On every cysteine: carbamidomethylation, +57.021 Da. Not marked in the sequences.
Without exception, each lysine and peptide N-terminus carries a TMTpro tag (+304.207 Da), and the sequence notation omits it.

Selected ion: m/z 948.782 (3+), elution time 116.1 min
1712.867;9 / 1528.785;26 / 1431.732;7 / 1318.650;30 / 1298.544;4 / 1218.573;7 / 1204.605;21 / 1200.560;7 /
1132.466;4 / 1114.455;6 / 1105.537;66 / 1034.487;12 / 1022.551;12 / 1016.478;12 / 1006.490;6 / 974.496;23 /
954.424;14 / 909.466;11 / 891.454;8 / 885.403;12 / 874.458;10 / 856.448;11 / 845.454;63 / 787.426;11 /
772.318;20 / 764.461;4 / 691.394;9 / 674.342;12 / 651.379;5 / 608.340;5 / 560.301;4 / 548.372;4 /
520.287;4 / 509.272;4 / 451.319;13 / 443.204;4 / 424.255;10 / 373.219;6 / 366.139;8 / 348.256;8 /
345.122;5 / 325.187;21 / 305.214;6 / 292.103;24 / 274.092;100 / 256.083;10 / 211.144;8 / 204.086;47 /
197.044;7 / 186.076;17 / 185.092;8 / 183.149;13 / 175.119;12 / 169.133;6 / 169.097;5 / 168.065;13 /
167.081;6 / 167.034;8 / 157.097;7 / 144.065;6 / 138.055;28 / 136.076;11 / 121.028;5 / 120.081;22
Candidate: S[Phospho]ADNLSCPSPLNVMEPVTELMR [high]
Monoisotopic mass: 2843.3229 Da
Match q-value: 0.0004
From protein: Sperm specific antigen 2 (Predicted) (Itprid2, A6HML6)
Residues: 1054-1075
Organism: Rattus norvegicus
Neutral mass: 2843.324 Da
Fragment matches: 1105.537: y9, 845.454: y7, 1318.650: y11, 1528.785: y13, 974.496: y8, 1204.605: y10, 325.187: PLN internal, 772.318: b4, 954.424: b6-H2O, 183.149: PL-CO internal, 1034.487: b7-H3PO4, 175.119: y1, 674.342: b4-H3PO4, 885.403: b5, 787.426: b5-H3PO4, 874.458: b6-H3PO4, 424.255: PLNV internal, 1712.867: y15, 185.092: PS internal, 211.144: PL internal, 157.097: PS-CO internal, 1431.732: y12, 1218.573: b9-H3PO4, 167.081: PS-H2O internal, 305.214: whole tag, 1114.455: b7-H2O, 345.122: SCP internal, 608.340: PSPLNV internal, 560.301: b3-H3PO4, 1132.466: b7, 1298.544: b9-H2O, 509.272: PSPLN internal

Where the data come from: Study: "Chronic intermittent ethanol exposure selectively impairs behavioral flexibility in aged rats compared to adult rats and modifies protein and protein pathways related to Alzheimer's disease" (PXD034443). The sample was sourced from Rattus norvegicus. Sample details: material: hippocampus; time: aged (70 weeks old at start); extract: phosphopeptide enrichment; tmt mix: ethanol gavage and water gavage rats; fraction: 4. Proteolysis was carried out with trypsin. MS instrument: Q Exactive HF.